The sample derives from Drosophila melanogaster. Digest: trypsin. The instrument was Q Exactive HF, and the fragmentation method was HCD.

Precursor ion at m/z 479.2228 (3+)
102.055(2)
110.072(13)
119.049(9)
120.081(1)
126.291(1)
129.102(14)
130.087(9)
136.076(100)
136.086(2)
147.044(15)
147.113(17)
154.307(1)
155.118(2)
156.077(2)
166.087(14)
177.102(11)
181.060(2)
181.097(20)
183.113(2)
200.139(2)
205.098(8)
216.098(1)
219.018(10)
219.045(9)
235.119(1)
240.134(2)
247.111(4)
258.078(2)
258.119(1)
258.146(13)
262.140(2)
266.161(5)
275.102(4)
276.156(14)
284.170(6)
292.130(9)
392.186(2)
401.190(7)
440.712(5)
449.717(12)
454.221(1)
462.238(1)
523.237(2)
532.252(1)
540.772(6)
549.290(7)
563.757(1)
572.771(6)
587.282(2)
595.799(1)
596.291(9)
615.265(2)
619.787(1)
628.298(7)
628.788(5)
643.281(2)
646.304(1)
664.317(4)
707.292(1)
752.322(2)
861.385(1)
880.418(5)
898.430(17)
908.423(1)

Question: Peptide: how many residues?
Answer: 11 residues in total.

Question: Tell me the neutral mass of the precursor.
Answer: The expression (m/z − 1.00728) × 3 evaluates to 1434.647 Da.

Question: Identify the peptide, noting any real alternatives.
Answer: YQVM(+15.99)PHDHQHK
Reliability: 99%
Close rivals: -

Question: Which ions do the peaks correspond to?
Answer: 147.113 y1 | 284.170 y2 | 549.290 y4 | 664.317 y5 | 401.190 y6++ | 898.430 y7 | 449.717 y7++ | 523.237 y8++ | 572.771 y9++ | 292.130 b2 | 129.102 y1-H2O | 130.087 y1-NH3 | 266.161 y2-H2O | 646.304 y5-H2O | 392.186 y6-H2O++ | 880.418 y7-H2O | 440.712 y7-H2O++ | 540.772 y9-CH4SO++ | 275.102 b2-NH3 | 235.119 int. PH | 247.111 int. VM(+15.99) | 615.265 int. PHDHQ | 752.322 int. PHDHQH | 110.072 immonium H | 136.076 immonium Y